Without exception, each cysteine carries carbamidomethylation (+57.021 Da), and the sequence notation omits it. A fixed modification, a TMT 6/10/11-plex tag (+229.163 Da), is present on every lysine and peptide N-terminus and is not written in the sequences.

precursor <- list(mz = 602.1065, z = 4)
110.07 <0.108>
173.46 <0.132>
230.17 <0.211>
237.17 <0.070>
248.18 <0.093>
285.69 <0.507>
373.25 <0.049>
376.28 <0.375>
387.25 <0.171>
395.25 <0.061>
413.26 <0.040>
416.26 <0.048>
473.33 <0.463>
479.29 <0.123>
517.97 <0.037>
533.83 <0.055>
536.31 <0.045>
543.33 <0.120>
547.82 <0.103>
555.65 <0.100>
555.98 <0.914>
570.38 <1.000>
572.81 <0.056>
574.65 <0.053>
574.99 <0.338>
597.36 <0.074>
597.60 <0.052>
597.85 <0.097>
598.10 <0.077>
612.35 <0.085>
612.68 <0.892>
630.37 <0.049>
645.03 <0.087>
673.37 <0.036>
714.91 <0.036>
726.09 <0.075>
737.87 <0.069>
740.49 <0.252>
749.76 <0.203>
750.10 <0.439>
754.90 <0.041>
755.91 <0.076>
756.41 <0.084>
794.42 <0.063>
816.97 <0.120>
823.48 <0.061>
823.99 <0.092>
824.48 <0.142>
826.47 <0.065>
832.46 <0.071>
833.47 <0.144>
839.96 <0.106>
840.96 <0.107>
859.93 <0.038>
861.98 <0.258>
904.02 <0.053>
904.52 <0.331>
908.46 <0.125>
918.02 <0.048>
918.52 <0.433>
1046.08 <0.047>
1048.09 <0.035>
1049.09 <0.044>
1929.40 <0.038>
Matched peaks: y3 570.38, b8+++ 555.98, b10+++ 612.68, y3++ 285.69, y2 473.33, b10++ 918.52, y1 376.28, b9+++ 574.99, b9++ 861.98, y5 740.49, whole tag 230.17, b3++ 387.25, b8++ 833.47, y10++ 816.97, precursor-NH3++++ 597.85, b11+++ 645.03, precursor-NH3++++ 13C 598.10, y2++ 237.17, precursor-H2O++++ 597.60
Proposed peptide: GKEPCKYDGIPPK
Reliability: 99%
Also possible: none
PTMs: only the fixed ones
Chemical formula: C98[13C]16H185N21[15N]4O28S
Precursor mass error: +0.4 ppm
Intensity explained: 62%
Protein's organism: Homo sapiens
Observed mass: 2404.397 Da
Order taken from the database: G1-E3, P4-D8

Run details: Species of origin: Homo sapiens. The sample: material: sperm from semen; clinical group: normal. Enzyme: trypsin. Mass spectrometer Orbitrap Fusion, fragmentation HCD.